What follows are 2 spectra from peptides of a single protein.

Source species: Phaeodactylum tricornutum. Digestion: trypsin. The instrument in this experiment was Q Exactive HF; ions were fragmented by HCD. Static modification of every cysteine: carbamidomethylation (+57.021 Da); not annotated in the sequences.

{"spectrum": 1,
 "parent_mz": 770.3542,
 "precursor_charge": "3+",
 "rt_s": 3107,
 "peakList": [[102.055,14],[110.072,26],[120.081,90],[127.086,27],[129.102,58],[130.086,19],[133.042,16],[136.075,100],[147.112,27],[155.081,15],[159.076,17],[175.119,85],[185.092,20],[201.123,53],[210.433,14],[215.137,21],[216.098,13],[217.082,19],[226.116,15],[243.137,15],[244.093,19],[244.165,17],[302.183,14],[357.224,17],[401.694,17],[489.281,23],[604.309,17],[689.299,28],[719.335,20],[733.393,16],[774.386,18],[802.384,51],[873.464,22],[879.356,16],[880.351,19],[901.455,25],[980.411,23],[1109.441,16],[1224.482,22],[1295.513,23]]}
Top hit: GRDTVCIVLADETCDDTNVR (prob. 99%)
Ions assigned: 175.119 (y1 +R) | 489.281 (y4 +TNV) | 604.309 (y5 +D) | 719.335 (y6 +D) | 879.356 (y7 +C) | 980.411 (y8 +T) | 1109.441 (y9 +E) | 1224.482 (y10 +D) | 1295.513 (y11 +A) | 689.299 (b6) | 802.384 (b7 +I) | 401.694 (b7^2) | 901.455 (b8 +V) | 774.386 (a7) | 873.464 (a8) | 102.055 (Imm-E) | 133.042 (Imm-C(cam))

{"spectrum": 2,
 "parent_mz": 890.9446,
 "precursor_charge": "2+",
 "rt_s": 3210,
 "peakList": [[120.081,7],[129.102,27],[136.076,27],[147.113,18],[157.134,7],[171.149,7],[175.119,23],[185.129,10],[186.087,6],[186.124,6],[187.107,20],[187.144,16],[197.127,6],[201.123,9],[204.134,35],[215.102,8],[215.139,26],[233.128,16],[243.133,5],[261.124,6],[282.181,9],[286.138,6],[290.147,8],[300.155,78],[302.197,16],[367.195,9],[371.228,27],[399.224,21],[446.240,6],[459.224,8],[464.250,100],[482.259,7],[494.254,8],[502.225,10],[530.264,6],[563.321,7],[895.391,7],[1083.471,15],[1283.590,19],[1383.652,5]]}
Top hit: LADVVTVTSCGDVPYGK (prob. 99%)
Ions assigned: 147.113 (y1 +K) | 204.134 (y2 +G) | 367.195 (y3 +Y) | 464.250 (y4 +P) | 563.321 (y5 +V) | 895.391 (y8 +CGD) | 1083.471 (y10 +TS) | 1283.590 (y12 +TV) | 185.129 (b2 +LA) | 300.155 (b3 +D) | 399.224 (b4 +V) | 129.102 (y1-H2O) | 186.124 (y2-H2O) | 187.107 (y2-NH3) | 446.240 (y4-H2O) | 157.134 (a2) | 371.228 (a4) | 197.127 (internal VP) | 201.123 (internal VT) | 215.102 (internal DV) | 233.128 (internal PY-CO) | 261.124 (internal PY) | 286.138 (internal ADV) | 136.076 (Imm-Y)

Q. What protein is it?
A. Cell division cycle protein 48 (hCdc48, B5Y3R0).

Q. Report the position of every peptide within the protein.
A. GRDTVCIVLADETCDDTNVR (62-81), LADVVTVTSCGDVPYGK (94-110).

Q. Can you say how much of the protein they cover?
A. Sequence coverage is 5% (37 of 806 residues).